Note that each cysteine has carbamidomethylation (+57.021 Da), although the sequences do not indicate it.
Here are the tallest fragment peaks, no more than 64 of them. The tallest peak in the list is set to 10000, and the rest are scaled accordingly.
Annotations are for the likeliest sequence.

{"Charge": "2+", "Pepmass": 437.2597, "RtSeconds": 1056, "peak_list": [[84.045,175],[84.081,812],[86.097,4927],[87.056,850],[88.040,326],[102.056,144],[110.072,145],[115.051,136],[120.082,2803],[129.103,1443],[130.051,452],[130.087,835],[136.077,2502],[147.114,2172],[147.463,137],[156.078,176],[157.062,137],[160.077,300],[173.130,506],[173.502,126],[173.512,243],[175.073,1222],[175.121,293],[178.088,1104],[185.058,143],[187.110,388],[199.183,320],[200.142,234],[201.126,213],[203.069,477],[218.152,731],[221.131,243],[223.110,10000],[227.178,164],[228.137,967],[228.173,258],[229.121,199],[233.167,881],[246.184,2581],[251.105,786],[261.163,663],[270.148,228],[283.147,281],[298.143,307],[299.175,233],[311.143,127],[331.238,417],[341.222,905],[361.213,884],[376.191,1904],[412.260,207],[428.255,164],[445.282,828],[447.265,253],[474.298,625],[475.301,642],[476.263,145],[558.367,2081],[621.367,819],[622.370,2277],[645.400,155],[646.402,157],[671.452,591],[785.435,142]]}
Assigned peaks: 147.114 -> y1 | 218.152 -> y2 | 331.238 -> y3 | 445.282 -> y4 | 558.367 -> y5 | 671.452 -> y6 | 203.069 -> b2 | 129.103 -> y1-H2O | 130.087 -> y1-NH3 | 200.142 -> y2-H2O | 201.126 -> y2-NH3 | 185.058 -> b2-H2O | 298.143 -> b3-H2O | 88.040 -> a1 | 175.073 -> a2 | 428.255 -> precursor-H2O^2 | 299.175 -> int. NLA | 341.222 -> int. ILN | 412.260 -> int. LNLA | 84.081 -> immonium K-NH3 | 86.097 -> immonium L/I | 87.056 -> immonium N
Shortlist:
  DSILNLAK 99%
Mods: none
Molecular formula: C38H68N10O13
Calculated monoisotopic mass: 872.4967 Da
Cleavages seen: 6 of 7
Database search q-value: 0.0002

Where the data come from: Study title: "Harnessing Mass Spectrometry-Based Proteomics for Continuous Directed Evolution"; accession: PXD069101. The sample derives from Saccharomyces cerevisiae. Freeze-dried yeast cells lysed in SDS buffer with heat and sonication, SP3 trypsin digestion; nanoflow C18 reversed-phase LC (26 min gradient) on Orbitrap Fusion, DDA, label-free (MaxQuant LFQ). Proteins were subjected to digestion with trypsin. These are HCD spectra.